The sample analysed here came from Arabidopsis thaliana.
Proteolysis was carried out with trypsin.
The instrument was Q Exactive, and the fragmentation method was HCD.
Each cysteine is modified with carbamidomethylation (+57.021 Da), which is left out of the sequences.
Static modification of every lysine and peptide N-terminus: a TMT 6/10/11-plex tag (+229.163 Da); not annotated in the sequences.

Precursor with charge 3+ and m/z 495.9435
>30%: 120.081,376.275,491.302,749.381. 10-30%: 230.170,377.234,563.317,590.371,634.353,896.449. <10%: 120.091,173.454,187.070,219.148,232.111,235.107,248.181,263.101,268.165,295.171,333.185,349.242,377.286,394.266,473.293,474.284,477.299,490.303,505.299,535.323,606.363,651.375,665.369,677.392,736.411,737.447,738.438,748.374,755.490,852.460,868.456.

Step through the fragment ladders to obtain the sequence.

The precursor has m/z 495.9435 and charge 3+, which gives a neutral mass of 1484.809 Da.

Starting from water plus a proton (19.018), the y series reads from the C-terminus:
y1 376.275: +357.257 = K(+229.16)
y2 491.302: +115.027 = D
y3 590.371: +99.069 = V
y5 852.460: +262.089 = maybe D + F, or M + M; order not shown
Going from the last y ion to the whole peptide (MH+): 633.36 = an unassigned stretch

Start at 1.007 (a proton) and follow the b series from the N-terminus:
b1 377.234: +376.227 = F with the terminal +229.16
b2 563.317: +186.083 = W
b3 634.353: +71.036 = A
b4 749.381: +115.028 = D
b5 896.449: +147.068 = F
From the final b ion to the whole peptide (MH+ minus water): 571.36 = an unassigned stretch

FWADFVDK matches; calculated mass 1484.807 Da.

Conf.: 99%
Peak assignments: {"376.275": "y1", "491.302": "y2", "590.371": "y3", "852.460": "y5", "377.234": "b1", "563.317": "b2", "634.353": "b3", "749.381": "b4", "896.449": "b5", "473.293": "y2-18", "349.242": "a1", "535.323": "a2", "606.363": "a3", "868.456": "a5", "187.070": "int. AD", "235.107": "int. DF-28", "263.101": "int. DF", "120.081": "imm. F", "230.170": "cleaved tag"}